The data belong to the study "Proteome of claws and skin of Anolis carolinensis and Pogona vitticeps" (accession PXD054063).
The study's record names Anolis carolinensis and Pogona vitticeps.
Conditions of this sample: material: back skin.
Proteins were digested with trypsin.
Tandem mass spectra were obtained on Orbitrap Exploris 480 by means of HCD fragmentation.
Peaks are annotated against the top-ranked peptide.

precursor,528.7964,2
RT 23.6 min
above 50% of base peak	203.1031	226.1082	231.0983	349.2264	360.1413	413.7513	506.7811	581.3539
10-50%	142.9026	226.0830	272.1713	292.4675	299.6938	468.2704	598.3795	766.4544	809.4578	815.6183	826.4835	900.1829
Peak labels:
a2 203.1031
b2 231.0983
y2 272.1713
y5++ 299.6938
y6++ 349.2264
b3 360.1413
y7++ 413.7513
y4-NH3 468.2704
y5-NH3 581.3539
y5 598.3795
y7-NH3 809.4578
y7 826.4835
Call: TEEVLGRPR
Confidence in the match: 99%
Modified residues: none; Precursor error: +5.6 ppm; Matched intensity: 70%; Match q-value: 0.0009